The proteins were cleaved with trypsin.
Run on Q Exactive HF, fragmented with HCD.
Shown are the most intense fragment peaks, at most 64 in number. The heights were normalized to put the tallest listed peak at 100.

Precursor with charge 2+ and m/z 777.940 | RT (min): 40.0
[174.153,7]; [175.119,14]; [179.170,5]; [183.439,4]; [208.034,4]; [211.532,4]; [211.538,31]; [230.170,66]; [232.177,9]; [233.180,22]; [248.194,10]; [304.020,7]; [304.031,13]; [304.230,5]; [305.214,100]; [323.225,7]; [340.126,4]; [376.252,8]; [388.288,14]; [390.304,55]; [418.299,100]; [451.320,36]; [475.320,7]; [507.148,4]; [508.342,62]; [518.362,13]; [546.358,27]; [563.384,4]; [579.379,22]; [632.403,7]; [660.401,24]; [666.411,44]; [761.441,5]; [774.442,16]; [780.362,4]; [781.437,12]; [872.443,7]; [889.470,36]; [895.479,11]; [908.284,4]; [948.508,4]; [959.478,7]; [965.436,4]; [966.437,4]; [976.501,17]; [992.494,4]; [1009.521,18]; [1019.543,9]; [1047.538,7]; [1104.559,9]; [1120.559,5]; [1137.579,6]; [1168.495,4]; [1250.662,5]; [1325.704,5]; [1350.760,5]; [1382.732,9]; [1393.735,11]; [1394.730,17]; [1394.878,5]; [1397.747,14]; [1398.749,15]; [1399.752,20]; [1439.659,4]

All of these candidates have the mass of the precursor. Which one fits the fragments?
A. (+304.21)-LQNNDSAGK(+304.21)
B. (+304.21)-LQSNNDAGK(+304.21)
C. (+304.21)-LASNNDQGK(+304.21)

Answer: A

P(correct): 99%
Fragment annotation: y1 (451.320), y2 (508.342), y3 (579.379), y4 (666.411), y5 (781.437), y6 (895.479), y7 (1009.521), y8 (1137.579), b1 (418.299), b2 (546.358), b3 (660.401), b4 (774.442), b5 (889.470), b6 (976.501), b7 (1047.538), b8 (1104.559), y7-NH3 (992.494), y8-NH3 (1120.559), b5-NH3 (872.443), b6-NH3 (959.478), a1 (390.304), a2 (518.362), a3 (632.403), a6 (948.508), a7 (1019.543), cleaved tag (305.214)